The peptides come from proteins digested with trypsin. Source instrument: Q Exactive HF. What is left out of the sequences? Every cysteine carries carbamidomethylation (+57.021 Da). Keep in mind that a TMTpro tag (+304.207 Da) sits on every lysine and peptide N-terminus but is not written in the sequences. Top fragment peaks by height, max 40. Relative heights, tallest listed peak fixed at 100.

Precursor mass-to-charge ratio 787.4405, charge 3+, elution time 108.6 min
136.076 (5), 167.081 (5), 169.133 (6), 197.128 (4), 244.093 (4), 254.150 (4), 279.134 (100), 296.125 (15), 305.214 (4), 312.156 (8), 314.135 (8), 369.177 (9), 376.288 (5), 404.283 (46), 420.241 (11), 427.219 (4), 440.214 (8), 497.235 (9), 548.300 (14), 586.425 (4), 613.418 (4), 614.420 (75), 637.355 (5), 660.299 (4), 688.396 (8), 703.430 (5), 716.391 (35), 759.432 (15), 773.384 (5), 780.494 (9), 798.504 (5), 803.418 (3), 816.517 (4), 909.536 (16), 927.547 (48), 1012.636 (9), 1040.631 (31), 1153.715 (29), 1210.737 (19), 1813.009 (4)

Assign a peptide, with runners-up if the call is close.
VPLPSEILGPVDQYLGVPY
Probability correct: 99%

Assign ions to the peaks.
m/z 136.08: imm(Y)
m/z 169.13: internal PV-CO
m/z 197.13: internal PV
m/z 244.09: internal DQ
m/z 254.15: internal GPV
m/z 279.13: y2
m/z 296.13: internal PSE-H2O
m/z 305.21: tag ion
m/z 312.16: internal PVD
m/z 314.14: internal PSE
m/z 369.18: internal GPVD
m/z 376.29: a1
m/z 404.28: b1
m/z 427.22: internal LPSE
m/z 440.21: internal PVDQ
m/z 586.43: a3
m/z 614.42: b3
m/z 637.36: internal PLPSEI
m/z 780.49: b5-H2O
m/z 798.50: b5
m/z 909.54: b6-H2O
m/z 927.55: b6
m/z 1012.64: a7
m/z 1040.63: b7
m/z 1153.72: b8
m/z 1210.74: b9
m/z 1813.01: b14

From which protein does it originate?
Neuroligin-3 (Nlgn3, Q62889), residues 56 to 74.

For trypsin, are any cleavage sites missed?
Zero.

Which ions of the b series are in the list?
b1, b3, b5, b6, b7, b8, b9 and b14.

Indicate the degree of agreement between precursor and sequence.
That is an error of -0.1 ppm, since the calculated m/z is 787.4406.